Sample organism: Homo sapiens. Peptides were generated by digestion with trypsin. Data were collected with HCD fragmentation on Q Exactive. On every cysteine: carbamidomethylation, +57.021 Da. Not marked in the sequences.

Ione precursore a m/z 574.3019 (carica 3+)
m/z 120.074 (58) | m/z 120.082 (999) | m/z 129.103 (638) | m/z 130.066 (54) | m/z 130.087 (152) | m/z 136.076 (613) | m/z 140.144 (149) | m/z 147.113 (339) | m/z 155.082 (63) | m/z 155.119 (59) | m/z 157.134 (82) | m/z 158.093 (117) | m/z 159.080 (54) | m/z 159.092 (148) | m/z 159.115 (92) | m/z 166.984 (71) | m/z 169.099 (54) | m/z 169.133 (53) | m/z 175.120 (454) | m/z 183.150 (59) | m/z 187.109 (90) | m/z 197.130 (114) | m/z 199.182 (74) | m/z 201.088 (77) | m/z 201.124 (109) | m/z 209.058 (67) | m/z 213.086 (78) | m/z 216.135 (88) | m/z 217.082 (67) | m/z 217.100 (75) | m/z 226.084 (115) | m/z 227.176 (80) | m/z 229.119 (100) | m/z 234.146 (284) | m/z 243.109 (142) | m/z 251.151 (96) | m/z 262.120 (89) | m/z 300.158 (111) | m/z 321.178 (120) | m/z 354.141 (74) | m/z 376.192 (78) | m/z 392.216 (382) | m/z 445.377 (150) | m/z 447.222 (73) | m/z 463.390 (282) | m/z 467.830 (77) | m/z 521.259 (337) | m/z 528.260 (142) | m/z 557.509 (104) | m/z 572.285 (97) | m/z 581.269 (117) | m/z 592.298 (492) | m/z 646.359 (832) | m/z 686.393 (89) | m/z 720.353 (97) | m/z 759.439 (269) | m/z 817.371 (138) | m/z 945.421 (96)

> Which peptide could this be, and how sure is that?
KAFLDALQNQAEASSK
Confidence in the match: 99%

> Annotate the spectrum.
Imm-F 120.082
b6 646.359
y1-H2O 129.103
y6 592.298
y4 392.216
y1 147.113
y5 521.259
y2 234.146
b7 759.439
y1-NH3 130.087
internal QN 243.109
y8-NH3 817.371
y3 321.178
internal LDA 300.158
internal LD-CO 201.124
internal LD 229.119
y7 720.353
y2-H2O 216.135
internal AE 201.088

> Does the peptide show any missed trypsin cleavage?
1, C-terminal to K1.

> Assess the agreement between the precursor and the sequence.
The calculated value is m/z 574.3003, and the resulting error is +2.7 ppm.